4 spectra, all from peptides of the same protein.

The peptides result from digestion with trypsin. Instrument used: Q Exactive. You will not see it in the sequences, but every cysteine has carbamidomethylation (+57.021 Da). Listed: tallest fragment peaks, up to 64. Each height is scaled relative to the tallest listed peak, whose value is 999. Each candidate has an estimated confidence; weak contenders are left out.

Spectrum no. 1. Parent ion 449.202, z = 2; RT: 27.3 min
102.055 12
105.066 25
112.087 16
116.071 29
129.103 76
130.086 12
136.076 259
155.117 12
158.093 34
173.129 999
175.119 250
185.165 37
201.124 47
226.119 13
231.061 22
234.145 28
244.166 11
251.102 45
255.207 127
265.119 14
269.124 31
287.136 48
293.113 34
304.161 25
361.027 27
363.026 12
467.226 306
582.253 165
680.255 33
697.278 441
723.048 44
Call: SIDDYER (very high, 99%)
Fragment ions: 102.06 immonium E; 112.09 immonium R-NH3; 136.08 immonium Y; 158.09 y1-NH3; 173.13 a2; 175.12 y1; 201.12 b2; 231.06 internal-DD; 265.12 internal-YE-CO; 287.14 y2-NH3; 293.11 internal-YE; 304.16 y2; 467.23 y3; 582.25 y4; 680.26 y5-NH3; 697.28 y5

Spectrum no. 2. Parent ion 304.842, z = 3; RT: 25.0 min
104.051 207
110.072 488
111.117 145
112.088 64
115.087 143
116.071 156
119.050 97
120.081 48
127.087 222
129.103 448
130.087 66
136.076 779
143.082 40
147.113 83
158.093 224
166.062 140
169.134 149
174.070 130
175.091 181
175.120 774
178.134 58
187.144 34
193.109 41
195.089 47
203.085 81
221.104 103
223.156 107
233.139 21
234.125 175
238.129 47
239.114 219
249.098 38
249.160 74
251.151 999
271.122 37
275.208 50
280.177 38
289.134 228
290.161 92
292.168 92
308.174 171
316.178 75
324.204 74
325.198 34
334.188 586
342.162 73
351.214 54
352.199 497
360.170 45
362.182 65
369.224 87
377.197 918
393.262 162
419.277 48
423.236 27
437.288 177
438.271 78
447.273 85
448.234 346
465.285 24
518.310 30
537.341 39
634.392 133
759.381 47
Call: LHTIAAMR (very high, 99%)
Fragment ions: 104.05 immonium M; 110.07 immonium H; 112.09 immonium R-NH3; 115.09 internal-AA-CO; 143.08 internal-AA; 158.09 y1-NH3; 175.09 internal-AM-CO; 175.12 y1; 203.09 internal-AM; 221.10 internal-HT-H2O; 223.16 a2; 233.14 b2-H2O; 239.11 internal-HT; 251.15 b2; 289.13 y2-NH3; 324.20 a3; 334.19 b3-H2O; 352.20 b3; 360.17 y3-NH3; 377.20 y3; 423.24 internal-HTIA; 437.29 a4; 447.27 b4-H2O; 448.23 y4; 465.29 b4; 518.31 b5-H2O

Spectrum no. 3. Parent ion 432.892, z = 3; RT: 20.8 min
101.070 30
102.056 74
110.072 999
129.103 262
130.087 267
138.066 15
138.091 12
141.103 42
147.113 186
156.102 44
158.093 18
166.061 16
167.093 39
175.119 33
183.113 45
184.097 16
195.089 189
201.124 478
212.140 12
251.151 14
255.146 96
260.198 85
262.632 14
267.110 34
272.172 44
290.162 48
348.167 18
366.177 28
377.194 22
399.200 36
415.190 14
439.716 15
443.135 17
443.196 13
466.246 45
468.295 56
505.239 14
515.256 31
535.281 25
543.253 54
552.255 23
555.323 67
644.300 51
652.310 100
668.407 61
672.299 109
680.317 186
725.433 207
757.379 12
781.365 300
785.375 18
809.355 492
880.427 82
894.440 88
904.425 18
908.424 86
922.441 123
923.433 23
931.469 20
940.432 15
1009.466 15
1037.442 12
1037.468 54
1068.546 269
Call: DLHEREQELK (very high, 99%)
Fragment ions: 101.07 immonium Q; 102.06 immonium E; 110.07 immonium H; 129.10 y1-H2O; 130.09 y1-NH3; 147.11 y1; 201.12 a2; 251.15 internal-LH; 260.20 y2; 267.11 internal-HE; 348.17 b3-H2O; 366.18 b3; 466.25 y7++; 543.25 internal-EREQ; 552.26 internal-HERE; 880.43 a7; 908.42 b7; 1009.47 a8; 1037.47 b8; 1068.55 y8
Another precursor seems to contribute: HGISPVPR, charge 2, m/z 431.75; its peaks: 175.12 y1; 195.09 b2; 272.17 y2; 468.30 y4; 555.32 y5; 668.41 y6; 725.43 y7

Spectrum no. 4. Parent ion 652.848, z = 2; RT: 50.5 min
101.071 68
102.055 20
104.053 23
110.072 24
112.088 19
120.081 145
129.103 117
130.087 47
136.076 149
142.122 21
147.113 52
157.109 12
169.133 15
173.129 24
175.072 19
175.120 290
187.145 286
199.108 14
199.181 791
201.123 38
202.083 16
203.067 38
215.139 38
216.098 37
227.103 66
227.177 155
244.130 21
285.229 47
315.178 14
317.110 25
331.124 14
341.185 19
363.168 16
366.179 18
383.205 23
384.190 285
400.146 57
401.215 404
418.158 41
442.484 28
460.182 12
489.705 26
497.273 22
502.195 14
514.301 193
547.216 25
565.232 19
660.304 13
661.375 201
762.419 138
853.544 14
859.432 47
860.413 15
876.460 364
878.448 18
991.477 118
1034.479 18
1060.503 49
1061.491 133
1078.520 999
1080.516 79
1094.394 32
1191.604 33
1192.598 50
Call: LISDNTFLPER (very high, 99%)
Fragment ions: 102.06 immonium E; 112.09 immonium R-NH3; 120.08 immonium F; 157.11 y1-H2O; 173.13 internal-IS-CO; 175.07 internal-SD-CO; 175.12 y1; 199.11 internal-PE-CO; 199.18 a2; 201.12 internal-IS; 203.07 internal-SD; 216.10 internal-NT; 227.10 internal-PE; 227.18 b2; 317.11 internal-SDN; 331.12 internal-DNT; 363.17 internal-NTF; 383.21 y3-H2O; 384.19 y3-NH3; 401.22 y3; 418.16 internal-SDNT; 497.27 y4-NH3; 514.30 y4; 661.38 y5; 762.42 y6; 859.43 y7-NH3; 876.46 y7; 1060.50 y9-H2O; 1061.49 y9-NH3; 1078.52 y9; 1191.60 y10

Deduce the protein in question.
Uncharacterized protein (FUT82_10905, A0A0B7GVF9, Treponema phagedenis).

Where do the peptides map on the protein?
DLHEREQELK (14-23), LISDNTFLPER (33-43), LHTIAAMR (308-315), SIDDYER (347-353).

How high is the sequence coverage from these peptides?
The covered part amounts to 36 of 394 residues (9%).